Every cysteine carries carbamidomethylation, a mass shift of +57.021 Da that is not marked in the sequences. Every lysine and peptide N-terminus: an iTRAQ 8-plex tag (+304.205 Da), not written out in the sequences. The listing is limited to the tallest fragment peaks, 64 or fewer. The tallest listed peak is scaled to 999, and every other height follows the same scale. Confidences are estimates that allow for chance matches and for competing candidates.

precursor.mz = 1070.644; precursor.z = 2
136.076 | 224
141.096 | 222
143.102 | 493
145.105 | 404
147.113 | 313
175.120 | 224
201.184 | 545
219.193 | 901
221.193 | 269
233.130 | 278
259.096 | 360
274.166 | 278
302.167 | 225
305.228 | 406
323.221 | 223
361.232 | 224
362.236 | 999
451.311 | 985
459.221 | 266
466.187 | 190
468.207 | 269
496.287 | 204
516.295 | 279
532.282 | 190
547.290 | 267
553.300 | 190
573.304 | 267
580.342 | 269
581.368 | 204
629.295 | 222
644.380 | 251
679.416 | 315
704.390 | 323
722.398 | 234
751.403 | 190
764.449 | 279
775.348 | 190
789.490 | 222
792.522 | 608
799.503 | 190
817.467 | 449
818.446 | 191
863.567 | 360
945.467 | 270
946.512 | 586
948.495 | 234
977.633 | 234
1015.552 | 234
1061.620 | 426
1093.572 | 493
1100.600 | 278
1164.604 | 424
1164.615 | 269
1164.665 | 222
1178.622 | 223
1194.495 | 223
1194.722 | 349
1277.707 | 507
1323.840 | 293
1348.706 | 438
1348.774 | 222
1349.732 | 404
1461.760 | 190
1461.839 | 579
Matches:
1. GPGTSIEFALAIVEK | 99%
Elemental formula: C84[13C]14H162N22[15N]2O28 | Calculated monoisotopic mass: 2139.2401 Da | Share of listed intensity explained: 34% | Cleavages seen: 10 of 14 | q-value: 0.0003 | Residues the ladder does not order: P2-S5, V13-E14
Annotation: 362.236 b1, 451.311 y1, 679.416 y3, 704.390 b5, 792.522 y4, 817.467 b6, 863.567 y5, 946.512 b7, 1061.620 precursor-H2O++, 1093.572 b8, 1164.615 b9, 1194.722 y8, 1277.707 b10, 1461.839 b12

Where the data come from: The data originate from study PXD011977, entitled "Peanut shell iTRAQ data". This one is from Arachis hypogaea. Conditions of this sample: run type: fraction series; material: shell; extract: high-pH reversed-phase peptide fraction; itraq channels: mixed treatment conditions. The peptides result from digestion with trypsin. Instrument for these spectra: TripleTOF 5600.